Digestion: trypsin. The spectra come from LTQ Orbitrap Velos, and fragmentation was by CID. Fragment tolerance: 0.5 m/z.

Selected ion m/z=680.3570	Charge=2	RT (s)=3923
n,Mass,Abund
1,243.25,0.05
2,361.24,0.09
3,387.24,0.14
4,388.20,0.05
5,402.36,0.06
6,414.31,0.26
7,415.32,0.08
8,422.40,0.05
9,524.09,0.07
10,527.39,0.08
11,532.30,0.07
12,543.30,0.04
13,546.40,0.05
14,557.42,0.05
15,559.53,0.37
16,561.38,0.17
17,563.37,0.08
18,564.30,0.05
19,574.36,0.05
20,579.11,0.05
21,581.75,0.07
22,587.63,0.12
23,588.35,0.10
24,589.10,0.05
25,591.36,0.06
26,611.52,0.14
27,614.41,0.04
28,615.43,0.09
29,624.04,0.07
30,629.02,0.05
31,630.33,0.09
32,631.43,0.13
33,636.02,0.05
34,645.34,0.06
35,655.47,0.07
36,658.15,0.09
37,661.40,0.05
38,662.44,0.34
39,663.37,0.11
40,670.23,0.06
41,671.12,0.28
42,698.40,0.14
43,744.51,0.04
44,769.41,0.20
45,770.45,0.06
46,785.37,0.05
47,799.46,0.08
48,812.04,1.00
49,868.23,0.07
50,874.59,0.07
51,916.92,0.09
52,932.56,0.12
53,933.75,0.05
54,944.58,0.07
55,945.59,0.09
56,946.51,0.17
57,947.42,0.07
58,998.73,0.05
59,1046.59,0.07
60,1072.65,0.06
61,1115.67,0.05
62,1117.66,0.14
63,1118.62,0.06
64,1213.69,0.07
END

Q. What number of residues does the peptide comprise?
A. Residue count: 12.

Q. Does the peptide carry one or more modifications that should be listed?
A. None to report.

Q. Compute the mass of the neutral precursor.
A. 1358.699 Da = 2 × (m/z − 1.00728).

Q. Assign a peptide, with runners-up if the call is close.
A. {"LEANYAHFPGLK": "almost certain"}

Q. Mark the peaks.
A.
* 414.31 = y4
* 415.32 = y4 isotope
* 543.30 = y5-18
* 559.53 = y10^2+
* 561.38 = y5
* 563.37 = a5
* 574.36 = b5-17
* 591.36 = b5
* 624.04 = y11^2+
* 645.34 = b6-17
* 662.44 = b6
* 663.37 = b6 isotope
* 698.40 = y6
* 769.41 = y7
* 770.45 = y7 isotope
* 799.46 = b7
* 932.56 = y8
* 933.75 = y8 isotope
* 946.51 = b8
* 947.42 = b8 isotope
* 1046.59 = y9
* 1072.65 = a10
* 1117.66 = y10
* 1118.62 = y10 isotope
* 1213.69 = b11

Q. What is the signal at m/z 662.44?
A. Ion: b6. m/z: 662.44. Corresponds to the first 6 residues (LEANYA), charge 1+.

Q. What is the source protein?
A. Pyruvate dehydrogenase complex, E1 component, pyruvate dehydrogenase, beta subunit (pdhB, Q1D8Y7), residues 133 to 144.

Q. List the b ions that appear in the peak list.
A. b5, b6, b7, b8 and b11.